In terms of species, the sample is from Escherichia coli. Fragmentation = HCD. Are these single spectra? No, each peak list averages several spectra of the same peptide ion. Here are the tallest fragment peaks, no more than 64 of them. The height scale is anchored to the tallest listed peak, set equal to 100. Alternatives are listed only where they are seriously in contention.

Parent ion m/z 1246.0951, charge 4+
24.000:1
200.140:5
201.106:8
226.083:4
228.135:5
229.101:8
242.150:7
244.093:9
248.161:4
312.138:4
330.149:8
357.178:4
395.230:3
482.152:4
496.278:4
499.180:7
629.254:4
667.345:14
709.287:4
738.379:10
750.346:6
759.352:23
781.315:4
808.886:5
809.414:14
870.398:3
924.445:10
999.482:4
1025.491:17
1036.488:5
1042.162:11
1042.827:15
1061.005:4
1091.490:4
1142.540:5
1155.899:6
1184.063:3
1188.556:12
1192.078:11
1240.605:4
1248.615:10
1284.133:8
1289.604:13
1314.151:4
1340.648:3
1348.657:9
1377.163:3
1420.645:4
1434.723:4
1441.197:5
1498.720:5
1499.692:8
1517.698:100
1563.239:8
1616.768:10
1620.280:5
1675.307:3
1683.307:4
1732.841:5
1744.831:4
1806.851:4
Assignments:
248.161: y2
395.230: y3
496.278: y4
667.345: y6
738.379: y7
809.414: y8
924.445: y9
1025.491: y10
1289.604: y12
1420.645: y13
1517.698: y14
759.352: y14++
1616.768: y15
808.886: y15++
1744.831: y16
499.180: b5
781.315: b8
1091.490: b11
1806.851: b17
1061.005: b20++
1142.540: b21++
1192.078: b22++
1248.615: b23++
1284.133: b24++
1348.657: b25++
1377.163: b26++
1441.197: b27++
1042.162: b29+++
1683.307: b31++
1732.841: b32++
1499.692: y14-H2O
750.346: y14-H2O++
1340.648: y25-H2O++
482.152: b5-NH3
200.140: int. QV-CO
201.106: int. PM-CO
226.083: int. NE-H2O
228.135: int. QV
229.101: int. PM
242.150: int. LQ
244.093: int. NE
312.138: int. PMT-H2O
330.149: int. PMT
357.178: int. NEL
709.287: int. PMTYTD
Likeliest peptide: DGPDNPANGPRPLYNVEKDAYVLAEGQNELQVPMTYTDAAGNTFTK (confidence 99%)
PTMs: none | Molecular formula: C217H330N58O75S | Theoretical neutral mass: 4980.3512 Da | Backbone bonds with an ion: 26 of 45 | Organism: Escherichia coli